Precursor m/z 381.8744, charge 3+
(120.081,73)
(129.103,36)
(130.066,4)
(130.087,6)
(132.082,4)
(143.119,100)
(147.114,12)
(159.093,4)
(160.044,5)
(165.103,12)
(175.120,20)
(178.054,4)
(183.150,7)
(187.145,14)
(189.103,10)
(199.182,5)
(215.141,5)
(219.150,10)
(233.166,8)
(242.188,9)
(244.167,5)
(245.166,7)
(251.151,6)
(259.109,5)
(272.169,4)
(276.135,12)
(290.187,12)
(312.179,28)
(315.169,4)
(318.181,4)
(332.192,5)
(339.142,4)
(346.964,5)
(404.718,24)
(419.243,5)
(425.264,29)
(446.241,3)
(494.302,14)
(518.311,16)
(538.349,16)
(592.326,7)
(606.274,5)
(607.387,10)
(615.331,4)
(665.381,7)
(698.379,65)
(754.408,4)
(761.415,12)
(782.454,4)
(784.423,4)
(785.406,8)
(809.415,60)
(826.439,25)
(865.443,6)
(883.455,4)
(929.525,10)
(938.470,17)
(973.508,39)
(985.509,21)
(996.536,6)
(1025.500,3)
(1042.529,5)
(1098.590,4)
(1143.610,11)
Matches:
1. (+57.02)-LFQC(+57.02)LLHR (prob. 0.80)
Labelled peaks: 120.081 (immonium F); 143.119 (a(1)); 175.120 (y(1)); 251.151 (LH internal); 276.135 (FQ internal); 290.187 (a(2)); 312.179 (y(2)); 318.181 (b(2)); 425.264 (y(3)); 446.241 (b(3)); 538.349 (y(4)); 606.274 (b(4)); 698.379 (y(5)); 809.415 (y(6)-NH3); 826.439 (y(6)); 973.508 (y(7)); 1143.610 (precursor)

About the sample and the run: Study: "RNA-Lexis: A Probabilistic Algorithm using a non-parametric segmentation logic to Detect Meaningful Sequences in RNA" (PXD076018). The sample was sourced from Homo sapiens. Proteins were digested with trypsin. Acquisition was done on Orbitrap Exploris 480. Fragment m/z values are singly charged equivalents where a charge could be assigned, and as recorded otherwise.